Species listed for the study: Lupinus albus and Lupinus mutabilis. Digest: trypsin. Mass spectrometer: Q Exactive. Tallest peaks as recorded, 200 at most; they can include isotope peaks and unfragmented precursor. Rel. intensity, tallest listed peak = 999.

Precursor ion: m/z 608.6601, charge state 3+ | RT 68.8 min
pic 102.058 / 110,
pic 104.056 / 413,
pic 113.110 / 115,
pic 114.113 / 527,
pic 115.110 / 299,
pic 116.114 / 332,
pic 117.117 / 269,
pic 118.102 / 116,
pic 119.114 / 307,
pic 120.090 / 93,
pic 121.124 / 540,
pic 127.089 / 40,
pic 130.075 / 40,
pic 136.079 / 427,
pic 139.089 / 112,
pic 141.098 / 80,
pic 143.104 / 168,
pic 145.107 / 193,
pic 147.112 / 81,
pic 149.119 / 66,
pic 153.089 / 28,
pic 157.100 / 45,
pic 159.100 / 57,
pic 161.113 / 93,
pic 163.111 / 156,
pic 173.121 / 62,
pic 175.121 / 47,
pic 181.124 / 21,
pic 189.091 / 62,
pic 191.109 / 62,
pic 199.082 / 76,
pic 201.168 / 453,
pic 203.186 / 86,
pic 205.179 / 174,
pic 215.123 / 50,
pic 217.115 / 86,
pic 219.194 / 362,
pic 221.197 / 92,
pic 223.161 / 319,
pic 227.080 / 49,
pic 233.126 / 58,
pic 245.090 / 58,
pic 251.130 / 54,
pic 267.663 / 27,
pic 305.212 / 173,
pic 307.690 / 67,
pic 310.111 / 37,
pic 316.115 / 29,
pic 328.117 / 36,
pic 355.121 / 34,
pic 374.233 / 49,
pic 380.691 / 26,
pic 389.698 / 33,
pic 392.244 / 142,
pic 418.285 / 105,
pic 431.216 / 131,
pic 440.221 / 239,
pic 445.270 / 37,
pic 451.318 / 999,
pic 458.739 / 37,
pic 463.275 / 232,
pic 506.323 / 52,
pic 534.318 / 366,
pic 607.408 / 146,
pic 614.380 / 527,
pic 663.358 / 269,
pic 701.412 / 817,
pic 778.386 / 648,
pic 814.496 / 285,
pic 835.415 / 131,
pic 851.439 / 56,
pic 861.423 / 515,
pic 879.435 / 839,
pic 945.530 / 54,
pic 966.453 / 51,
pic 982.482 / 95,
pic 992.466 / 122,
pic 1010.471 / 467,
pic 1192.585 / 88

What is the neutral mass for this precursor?
1822.958 Da, obtained as 3 × (m/z − 1.00728).

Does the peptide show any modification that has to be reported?
Yes. Mods: an iTRAQ 8-plex tag on the N-terminus and an iTRAQ 8-plex tag on K11.

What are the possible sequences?
- [iTRAQ8plex]-SAAEDTMLSYK[iTRAQ8plex] 99%

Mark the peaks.
451.318	y(1)
879.435	b(6)
701.412	y(3)
778.386	b(5)
114.113	reporter
614.380	y(2)
861.423	b(6)-H2O
1010.471	b(7)
534.318	b(3)
116.114	reporter
119.114	reporter
115.110	reporter
814.496	y(4)
117.117	reporter
663.358	b(4)
305.212	cleaved tag
392.244	b(1)
992.466	b(7)-H2O
118.102	reporter
113.110	reporter
982.482	a(7)
1192.585	b(9)-H2O
307.690	y(2)(2+)
851.439	a(6)
945.530	y(5)
506.323	a(3)
445.270	b(2)-H2O
316.115	int. AED

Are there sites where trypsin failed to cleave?
The peptide contains none.

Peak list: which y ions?
y1, y2, y3, y4 and y5.